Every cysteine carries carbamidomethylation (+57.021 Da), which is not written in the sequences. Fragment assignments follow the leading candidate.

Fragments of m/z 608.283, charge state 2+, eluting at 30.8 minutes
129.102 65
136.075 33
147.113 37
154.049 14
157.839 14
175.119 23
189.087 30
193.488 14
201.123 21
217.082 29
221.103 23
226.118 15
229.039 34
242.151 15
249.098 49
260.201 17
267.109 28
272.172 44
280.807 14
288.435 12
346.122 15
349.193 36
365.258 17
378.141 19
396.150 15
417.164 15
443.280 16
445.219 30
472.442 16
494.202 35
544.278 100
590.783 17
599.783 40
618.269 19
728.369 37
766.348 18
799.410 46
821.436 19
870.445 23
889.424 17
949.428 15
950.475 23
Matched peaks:
mz,ion
175.119,y1
189.087,a2
217.082,b2
272.172,y2
346.122,b3
417.164,b4
728.369,y8
799.410,y9
870.445,y10
Possible identities: {"SEEAAGGGDGLPR": "secure, 99%"}
Chemical formula: C48H78N16O21; Calculated mass: 1214.5527 Da; Matched intensity: 23%; Bonds covered: 6 of 12; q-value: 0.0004; From protein: Adenylate cyclase type 2 (ADCY2, Q08462); Residues: 16-28; Taxon: Homo sapiens; Order not shown by the fragments: S1-E2, G6-L11

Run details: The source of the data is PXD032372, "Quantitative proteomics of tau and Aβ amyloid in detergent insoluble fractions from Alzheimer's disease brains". The sample derives from Homo sapiens. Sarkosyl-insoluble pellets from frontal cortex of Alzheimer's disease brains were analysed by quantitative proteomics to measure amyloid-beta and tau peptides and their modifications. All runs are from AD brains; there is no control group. Sample details: material: frontal cortex; clinical group: Alzheimer's disease. Digestion was done with trypsin. How were the spectra acquired? On Orbitrap Eclipse, using HCD.